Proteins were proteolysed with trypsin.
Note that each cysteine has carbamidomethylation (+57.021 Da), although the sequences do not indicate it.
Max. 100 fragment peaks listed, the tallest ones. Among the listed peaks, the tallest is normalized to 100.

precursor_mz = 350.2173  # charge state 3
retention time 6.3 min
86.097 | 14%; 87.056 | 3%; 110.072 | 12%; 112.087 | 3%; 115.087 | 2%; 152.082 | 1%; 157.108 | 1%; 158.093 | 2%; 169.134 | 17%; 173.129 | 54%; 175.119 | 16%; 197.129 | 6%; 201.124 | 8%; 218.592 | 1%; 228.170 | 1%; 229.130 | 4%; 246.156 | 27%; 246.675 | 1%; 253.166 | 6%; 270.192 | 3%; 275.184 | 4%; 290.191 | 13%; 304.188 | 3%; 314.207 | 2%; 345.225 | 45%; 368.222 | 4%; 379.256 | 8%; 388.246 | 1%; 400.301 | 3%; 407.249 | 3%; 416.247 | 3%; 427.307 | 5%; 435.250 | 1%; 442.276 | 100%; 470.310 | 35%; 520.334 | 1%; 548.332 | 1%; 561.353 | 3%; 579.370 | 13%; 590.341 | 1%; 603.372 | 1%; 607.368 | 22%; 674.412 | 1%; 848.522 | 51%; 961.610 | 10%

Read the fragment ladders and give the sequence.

Neutral precursor mass: 1047.630 Da, from m/z 350.2173 at charge 3+.

y series, reading in from the C-terminus, initial value water plus a proton (19.018):
y1 175.119: +156.101 = R
y2 246.156: +71.037 = A
y3 345.225: +99.069 = V
y4 442.276: +97.051 = P
y? 848.522: +406.246 = a gap (residues unknown)
y? 961.610: +113.088 = L/I
Final y -> MH+: 87.03 = S

From the N-terminus, the b series, with one proton (1.007) as its origin:
b2 201.124: +200.117 = possibly L/I + S, or T + V
b3 314.207: +113.083 = L/I
b4 470.310: +156.103 = R
b5 607.368: +137.058 = H

Match = SLLRHPVAR, mass (calc.) = 1047.630 Da. The masses do not tell L from I, so that choice is not read from the ladders.

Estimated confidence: 99%
Annotation: 86.097 [immonium L/I] | 110.072 [immonium H] | 112.087 [immonium R-NH3] | 157.108 [y1-H2O] | 158.093 [y1-NH3] | 169.134 [int. PV-CO] | 173.129 [a2] | 175.119 [y1] | 197.129 [int. PV] | 201.124 [b2] | 229.130 [y2-NH3] | 246.156 [y2] | 270.192 [int. LR] | 304.188 [b5++] | 314.207 [b3] | 345.225 [y3] | 368.222 [y6++] | 407.249 [int. LRH] | 416.247 [y7-NH3++] | 442.276 [y4] | 470.310 [b4] | 520.334 [int. LLRH] | 579.370 [a5] | 590.341 [b5-NH3] | 607.368 [b5] | 848.522 [y7] | 961.610 [y8]